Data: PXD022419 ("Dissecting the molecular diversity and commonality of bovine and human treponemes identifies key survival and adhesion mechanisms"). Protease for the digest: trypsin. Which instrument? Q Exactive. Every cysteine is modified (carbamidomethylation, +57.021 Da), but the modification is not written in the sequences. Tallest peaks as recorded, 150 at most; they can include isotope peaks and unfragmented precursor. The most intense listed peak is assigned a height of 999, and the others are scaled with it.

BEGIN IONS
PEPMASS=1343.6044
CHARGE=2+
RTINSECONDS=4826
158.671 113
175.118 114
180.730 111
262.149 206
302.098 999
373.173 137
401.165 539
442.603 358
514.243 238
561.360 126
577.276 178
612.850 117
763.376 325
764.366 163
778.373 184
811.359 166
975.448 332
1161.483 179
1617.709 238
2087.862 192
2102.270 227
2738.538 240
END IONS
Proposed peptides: {"DADVLYTDIWVSM(ox)GEPDSVWESR": 0.90}
Mods: oxidation on M13; Chemical formula: C118H172N28O42S; Theoretical neutral mass: 2685.1905 Da; Mass error: +1.4 ppm; Intensity explained: 59%; Protein match: Ornithine carbamoyltransferase (HMPREF9195_01151, A0AA87TEX5); Residues: 224-246; Neutral mass: 2685.194 Da; Order not shown by the fragments: D1-D3, Y6-T7, D8-E15, P16-D17, S18-V19, W20-E21
Ions assigned: 175.12 y1; 262.15 y2; 577.28 y4; 763.38 y6; 975.45 y8; 302.10 b3; 401.17 b4; 514.24 b5; 778.37 b7; 373.17 a4